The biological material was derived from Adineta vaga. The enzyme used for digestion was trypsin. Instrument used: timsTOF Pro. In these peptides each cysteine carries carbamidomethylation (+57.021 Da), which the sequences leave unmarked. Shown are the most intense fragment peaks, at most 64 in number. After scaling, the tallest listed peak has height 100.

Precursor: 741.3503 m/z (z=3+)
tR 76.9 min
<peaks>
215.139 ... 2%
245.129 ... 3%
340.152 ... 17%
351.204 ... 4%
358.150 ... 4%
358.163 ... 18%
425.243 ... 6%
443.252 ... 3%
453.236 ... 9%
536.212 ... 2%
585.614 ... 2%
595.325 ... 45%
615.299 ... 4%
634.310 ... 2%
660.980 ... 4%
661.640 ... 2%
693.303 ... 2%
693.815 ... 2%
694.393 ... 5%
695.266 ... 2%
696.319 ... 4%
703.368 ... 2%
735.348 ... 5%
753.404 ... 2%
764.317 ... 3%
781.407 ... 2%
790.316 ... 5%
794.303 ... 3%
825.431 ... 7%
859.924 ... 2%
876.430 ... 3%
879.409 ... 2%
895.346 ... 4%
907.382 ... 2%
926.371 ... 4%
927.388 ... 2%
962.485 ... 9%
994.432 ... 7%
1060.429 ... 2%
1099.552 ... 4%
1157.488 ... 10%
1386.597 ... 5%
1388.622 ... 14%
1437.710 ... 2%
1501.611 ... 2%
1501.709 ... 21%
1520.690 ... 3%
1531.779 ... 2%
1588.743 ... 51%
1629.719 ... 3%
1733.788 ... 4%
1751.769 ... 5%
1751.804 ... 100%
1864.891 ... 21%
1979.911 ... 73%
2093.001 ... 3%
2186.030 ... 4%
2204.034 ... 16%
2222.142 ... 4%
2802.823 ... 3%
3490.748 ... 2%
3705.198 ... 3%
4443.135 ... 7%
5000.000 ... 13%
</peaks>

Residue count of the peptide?
Number of residues: 18.

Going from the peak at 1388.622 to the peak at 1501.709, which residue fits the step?
Difference 113.087, in line with leucine or isoleucine (L/I) (residue mass 113.084).

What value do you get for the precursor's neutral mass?
Multiplying (m/z − 1.00728) by 3 gives a neutral mass of 2221.029 Da.

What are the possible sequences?
EIDIYSLCEHHMVPFFGK
Match probability: 99%

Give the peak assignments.
  1751.804 y14
  1979.911 y16
  1588.743 y13
  595.325 y5
  1501.709 y12
  1864.891 y15
  358.163 b3
  340.152 b3-H2O
  1388.622 y11
  962.485 y8
  453.236 b4-H2O
  825.431 y7
  735.348 parent-H2O^3
  694.393 y6
  1099.552 y9
  1733.788 y14-H2O
  351.204 y3
  2093.001 y17
  245.129 internal PF
  215.139 a2
  634.310 b5

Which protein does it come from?
GTP cyclohydrolase 1 (XAT740_LOCUS27839, A0A815CBG8, Adineta ricciae), residues 178 to 195 (shared; other genes: 6).

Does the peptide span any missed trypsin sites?
None.

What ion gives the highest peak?
m/z: 1751.804 | Ion: y14 | Description: the last 14 residues (YSLCEHHMVPFFGK), charge 1+

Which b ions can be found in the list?
b3 and b5.